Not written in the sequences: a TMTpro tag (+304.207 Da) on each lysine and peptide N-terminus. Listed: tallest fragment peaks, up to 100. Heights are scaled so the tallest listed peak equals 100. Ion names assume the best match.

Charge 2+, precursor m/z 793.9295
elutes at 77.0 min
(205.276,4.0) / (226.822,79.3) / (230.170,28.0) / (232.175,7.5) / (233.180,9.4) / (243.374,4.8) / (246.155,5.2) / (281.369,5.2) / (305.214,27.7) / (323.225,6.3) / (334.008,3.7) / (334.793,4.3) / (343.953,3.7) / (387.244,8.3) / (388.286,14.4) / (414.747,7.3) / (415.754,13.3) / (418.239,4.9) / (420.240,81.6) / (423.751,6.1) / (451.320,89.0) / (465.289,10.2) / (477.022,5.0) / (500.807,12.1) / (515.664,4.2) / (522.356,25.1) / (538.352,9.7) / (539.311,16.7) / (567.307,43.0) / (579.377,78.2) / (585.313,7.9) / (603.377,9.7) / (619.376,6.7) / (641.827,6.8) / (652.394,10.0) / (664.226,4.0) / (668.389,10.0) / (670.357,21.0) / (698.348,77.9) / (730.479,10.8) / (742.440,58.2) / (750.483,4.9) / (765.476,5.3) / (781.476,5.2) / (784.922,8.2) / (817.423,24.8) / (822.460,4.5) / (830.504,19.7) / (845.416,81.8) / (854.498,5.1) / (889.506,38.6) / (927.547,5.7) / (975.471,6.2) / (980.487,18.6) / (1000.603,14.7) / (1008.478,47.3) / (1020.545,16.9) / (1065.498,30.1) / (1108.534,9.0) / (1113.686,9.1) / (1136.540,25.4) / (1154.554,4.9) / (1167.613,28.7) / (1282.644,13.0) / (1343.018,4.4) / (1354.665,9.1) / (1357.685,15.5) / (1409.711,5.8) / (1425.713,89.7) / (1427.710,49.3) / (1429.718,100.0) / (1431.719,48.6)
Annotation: 451.320: y1; 522.356: y2; 579.377: y3; 742.440: y4; 889.506: y5; 1020.545: y6; 1167.613: y7; 420.240: b1; 567.307: b2; 698.348: b3; 845.416: b4; 1008.478: b5; 1065.498: b6; 1136.540: b7; 539.311: a2; 670.357: a3; 817.423: a4; 980.487: a5; 784.922: prec-H2O^2+; 305.214: intact tag
Suggested sequence: DFMFYGAK
Confidence: secure, 99%
Mods: only the fixed ones
Calculated mass: 1585.8460 Da
Error: -1.0 ppm
Cleavages seen: 7 of 7
Protein: Uncharacterized protein (Bd2932, Q6MJ51)
Stretches of unproven order: none

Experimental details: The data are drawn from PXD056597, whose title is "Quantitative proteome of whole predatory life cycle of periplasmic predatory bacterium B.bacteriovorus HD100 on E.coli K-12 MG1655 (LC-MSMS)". Sample organism: Bdellovibrio bacteriovorus HD100. Experimental condition: strain: HD100 and K-12 MG1655; material: cell pellet; genotype: wild type; medium: Ca/HEPES buffer. Protease used: trypsin. Acquisition was done on Orbitrap Fusion Lumos.